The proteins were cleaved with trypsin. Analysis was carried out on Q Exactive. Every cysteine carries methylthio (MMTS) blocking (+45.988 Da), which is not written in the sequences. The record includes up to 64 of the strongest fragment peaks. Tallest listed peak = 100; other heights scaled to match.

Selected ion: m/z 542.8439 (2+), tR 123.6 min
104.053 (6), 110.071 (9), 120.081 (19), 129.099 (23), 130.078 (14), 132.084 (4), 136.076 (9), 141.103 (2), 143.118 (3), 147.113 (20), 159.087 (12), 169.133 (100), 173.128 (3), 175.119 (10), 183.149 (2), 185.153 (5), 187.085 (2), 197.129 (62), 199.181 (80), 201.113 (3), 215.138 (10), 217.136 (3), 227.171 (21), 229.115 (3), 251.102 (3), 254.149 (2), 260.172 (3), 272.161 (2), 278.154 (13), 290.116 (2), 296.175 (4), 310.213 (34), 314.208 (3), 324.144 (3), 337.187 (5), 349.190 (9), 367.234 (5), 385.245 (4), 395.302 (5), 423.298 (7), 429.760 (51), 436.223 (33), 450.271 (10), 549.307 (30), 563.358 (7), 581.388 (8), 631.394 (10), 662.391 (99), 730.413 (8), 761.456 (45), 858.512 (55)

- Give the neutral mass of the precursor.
  With 1.00728 as the proton mass, (m/z − 1.00728) × 2 = 1083.673 Da.

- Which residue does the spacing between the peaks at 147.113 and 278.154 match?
  Difference 131.041, in line with methionine (M) (residue mass 131.040).

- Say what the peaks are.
  147.113  y1 +K
278.154  y2 +M
349.190  y3 +A
436.223  y4 +S
549.307  y5 +I
662.391  y6 +L
761.456  y7 +V
858.512  y8 +P
429.760  y8²⁺
423.298  b4
199.181  a2
395.302  a4
169.133  internal-PV-CO
197.129  internal-PV
254.149  internal-ISA-H2O
272.161  internal-ISA
290.116  internal-SAM
310.213  internal-LPV
314.208  internal-LIS
385.245  internal-LISA
104.053  M immonium

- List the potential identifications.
    LLPVLISAMK (confidence 99%)

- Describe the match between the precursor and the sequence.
  Taking 542.8436 as the calculated m/z, the error equals +0.6 ppm.